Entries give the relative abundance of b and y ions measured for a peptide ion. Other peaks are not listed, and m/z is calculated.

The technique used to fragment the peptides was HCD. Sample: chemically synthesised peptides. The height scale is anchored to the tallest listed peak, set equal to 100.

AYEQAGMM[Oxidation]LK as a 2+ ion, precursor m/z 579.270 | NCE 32
147.113/19 "y1"
235.108/94 "b2"
260.197/16 "y2"
298.151/1 "y5^2+"
333.669/4 "y6^2+"
364.150/18 "b3"
397.699/4 "y7^2+"
407.232/23 "y3"
462.220/3 "y8^2+"
492.209/8 "b4"
538.273/13 "y4"
543.752/2 "y9^2+"
563.246/6 "b5"
595.294/88 "y5"
666.331/100 "y6"
794.390/46 "y7"
923.432/69 "y8"
1086.496/1 "y9"

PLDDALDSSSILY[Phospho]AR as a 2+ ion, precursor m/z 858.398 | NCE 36
175.119/53 "y1"
211.144/46 "b2"
326.171/52 "b3"
441.198/54 "b4"
489.186/22 "y3"
512.235/24 "b5"
602.270/18 "y4"
889.418/25 "y7"
976.450/100 "y8"
1091.477/95 "y9"
1204.561/21 "y10"
1275.598/21 "y11"
1505.652/19 "y13"

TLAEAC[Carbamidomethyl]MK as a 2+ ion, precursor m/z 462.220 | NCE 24
147.113/1 "y1"
215.139/26 "b2"
278.153/1 "y2"
286.176/3 "b3"
355.154/1 "y6^2+"
411.696/3 "y7^2+"
438.184/2 "y3"
509.221/10 "y4"
638.264/13 "y5"
709.301/100 "y6"
822.385/4 "y7"